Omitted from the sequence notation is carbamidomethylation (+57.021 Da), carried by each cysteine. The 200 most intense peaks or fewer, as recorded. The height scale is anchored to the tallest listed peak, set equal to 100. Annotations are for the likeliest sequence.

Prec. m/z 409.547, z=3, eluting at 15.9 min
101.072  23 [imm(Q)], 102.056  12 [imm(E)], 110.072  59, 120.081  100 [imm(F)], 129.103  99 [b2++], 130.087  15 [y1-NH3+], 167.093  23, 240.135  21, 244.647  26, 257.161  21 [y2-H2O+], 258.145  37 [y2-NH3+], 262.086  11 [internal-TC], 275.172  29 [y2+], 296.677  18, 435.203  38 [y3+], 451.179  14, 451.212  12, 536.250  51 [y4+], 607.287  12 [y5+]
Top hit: KKEFSATCQK
Chance of being right: 99%
Molecular formula: C52H87N15O17S
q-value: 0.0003
Protein match: Complement component 4 binding protein alpha (C4BPA, A0A3Q2HVB6)
Observed mass: 1225.619 Da
Order not fixed by the main ion series: E3-S5, Q9-K10

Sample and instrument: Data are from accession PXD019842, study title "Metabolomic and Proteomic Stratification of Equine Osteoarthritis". Organism(s): Equus caballus. The sample: material: synovial fluid; extract: native (no depletion). Digestion enzyme: trypsin. Measurements were performed with Q Exactive as the instrument.